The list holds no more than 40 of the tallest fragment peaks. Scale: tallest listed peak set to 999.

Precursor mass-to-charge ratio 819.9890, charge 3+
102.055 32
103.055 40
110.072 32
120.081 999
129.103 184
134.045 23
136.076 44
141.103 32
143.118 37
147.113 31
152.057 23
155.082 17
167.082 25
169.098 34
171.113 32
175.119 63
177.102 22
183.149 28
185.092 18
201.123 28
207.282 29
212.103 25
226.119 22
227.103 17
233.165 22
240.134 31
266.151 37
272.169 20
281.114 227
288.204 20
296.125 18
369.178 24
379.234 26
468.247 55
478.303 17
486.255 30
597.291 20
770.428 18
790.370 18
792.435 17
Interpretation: EEKVEEKEES[Phospho]DEDM[Oxidation]GFGLFD (confidence 0.60)
Annotation: a1 102.06; Imm-F 120.08; y1 134.05; internal GL-CO 143.12; internal GL 171.11; b3-H2O(2+) 185.09; y2 281.11; b3-H2O 369.18; b4-H2O 468.25; b4 486.26; b5-H2O 597.29

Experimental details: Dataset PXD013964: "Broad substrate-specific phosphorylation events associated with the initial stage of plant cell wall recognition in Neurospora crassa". Material from Neurospora crassa was analysed. Experimental condition: strain: FGSC 2489; genotype: wild type; medium: Vogel's salts, pre-grown on 2% sucrose; treatment: D-galacturonic acid + L-rhamnose; dose: 1 mM each; time: 2 minute; extract: IMAC phosphopeptide enrichment. Cleavage enzyme: trypsin. Spectra were acquired on Q Exactive.